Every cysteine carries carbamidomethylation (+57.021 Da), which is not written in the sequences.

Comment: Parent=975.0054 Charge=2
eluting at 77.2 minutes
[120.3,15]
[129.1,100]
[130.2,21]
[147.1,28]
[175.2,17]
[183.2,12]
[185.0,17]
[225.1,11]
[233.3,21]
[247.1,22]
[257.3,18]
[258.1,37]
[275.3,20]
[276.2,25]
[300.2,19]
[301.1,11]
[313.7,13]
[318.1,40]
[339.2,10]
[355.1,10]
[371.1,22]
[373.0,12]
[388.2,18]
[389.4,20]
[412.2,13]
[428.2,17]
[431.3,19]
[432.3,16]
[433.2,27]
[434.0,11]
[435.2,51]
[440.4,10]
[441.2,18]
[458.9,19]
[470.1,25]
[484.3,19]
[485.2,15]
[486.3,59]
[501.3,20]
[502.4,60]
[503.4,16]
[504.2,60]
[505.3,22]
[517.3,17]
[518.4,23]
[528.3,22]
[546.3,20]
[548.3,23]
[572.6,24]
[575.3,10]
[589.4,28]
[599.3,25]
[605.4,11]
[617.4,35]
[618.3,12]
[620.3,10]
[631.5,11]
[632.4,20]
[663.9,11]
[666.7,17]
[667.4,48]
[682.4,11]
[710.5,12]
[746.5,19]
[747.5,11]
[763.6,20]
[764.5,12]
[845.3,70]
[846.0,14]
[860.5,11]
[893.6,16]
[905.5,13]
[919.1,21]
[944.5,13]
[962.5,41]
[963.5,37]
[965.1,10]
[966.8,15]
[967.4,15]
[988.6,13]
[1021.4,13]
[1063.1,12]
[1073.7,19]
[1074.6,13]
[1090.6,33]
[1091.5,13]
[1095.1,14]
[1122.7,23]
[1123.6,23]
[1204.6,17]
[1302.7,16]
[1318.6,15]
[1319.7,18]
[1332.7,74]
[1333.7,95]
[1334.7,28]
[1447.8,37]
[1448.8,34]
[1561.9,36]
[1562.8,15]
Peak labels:
120.3  imm. F
129.1  y1-H2O
147.1  y1
233.3  a2
257.3  y2-H2O
275.3  y2
388.2  y3
389.4  b3
484.3  b4-H2O
502.4  b4
503.4  b4 M+1
517.3  y4
631.5  b5
632.4  y5
746.5  b6
747.5  b6 M+1
845.3  y14^2
905.5  y7
944.5  y8-H2O
962.5  y8
1090.6  y9
1091.5  y9 M+1
1318.6  y11
1447.8  y12
1448.8  y12 M+1
1561.9  b13
1562.8  b13 M+1
Suggested sequence: LFKIEDLQGSWDEIQK, almost certain
Elemental formula: C89H137N21O28; Error: +1.1 ppm; Explained intensity: 31%; Bonds covered: 13 of 15; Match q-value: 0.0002

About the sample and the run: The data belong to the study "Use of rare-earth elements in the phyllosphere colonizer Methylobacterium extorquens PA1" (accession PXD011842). Origin (species): Methylorubrum extorquens PA1. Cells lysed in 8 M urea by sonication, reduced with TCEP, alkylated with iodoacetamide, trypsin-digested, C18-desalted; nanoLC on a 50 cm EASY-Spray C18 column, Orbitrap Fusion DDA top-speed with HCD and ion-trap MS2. Proteins were proteolysed with trypsin. Measured on Orbitrap Fusion (HCD). The fragment scans are low resolution (about ±0.5 m/z).